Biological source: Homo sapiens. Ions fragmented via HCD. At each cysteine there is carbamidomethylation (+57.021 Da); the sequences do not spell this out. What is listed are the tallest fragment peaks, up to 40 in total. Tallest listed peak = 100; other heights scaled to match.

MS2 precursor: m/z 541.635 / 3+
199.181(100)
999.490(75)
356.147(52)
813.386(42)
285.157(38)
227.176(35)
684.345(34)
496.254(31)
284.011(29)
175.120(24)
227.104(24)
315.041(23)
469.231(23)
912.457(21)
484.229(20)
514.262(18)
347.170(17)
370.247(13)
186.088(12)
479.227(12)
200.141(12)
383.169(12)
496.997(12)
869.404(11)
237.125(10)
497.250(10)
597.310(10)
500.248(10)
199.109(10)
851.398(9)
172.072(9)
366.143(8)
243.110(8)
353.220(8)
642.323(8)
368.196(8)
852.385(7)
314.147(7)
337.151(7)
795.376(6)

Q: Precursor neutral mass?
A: The m/z less the proton mass (1.00728), all multiplied by 3, is 1621.883 Da.

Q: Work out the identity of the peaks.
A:
* 175.120 = y1 +R
* 347.170 = y3 +GD
* 484.229 = y4 +H
* 597.310 = y5 +L
* 684.345 = y6 +S
* 813.386 = y7 +E
* 912.457 = y8 +V
* 999.490 = y9 +S
* 500.248 = y9^2
* 642.323 = y12^2 +GNI
* 227.176 = b2 +LI
* 795.376 = y7-H2O
* 199.181 = a2
* 172.072 = GN internal
* 285.157 = LGN internal

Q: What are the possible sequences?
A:
  LILGNISVESLHGDR (prob. 99%)

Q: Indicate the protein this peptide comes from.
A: Probable ATP-dependent RNA helicase DDX43 (DDX43, Q9NXZ2), residues 507 to 521.

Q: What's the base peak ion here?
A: The ion at m/z 199.181 is a2, corresponding to the first 2 residues (LI), charge 1+, minus CO.

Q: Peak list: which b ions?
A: b2.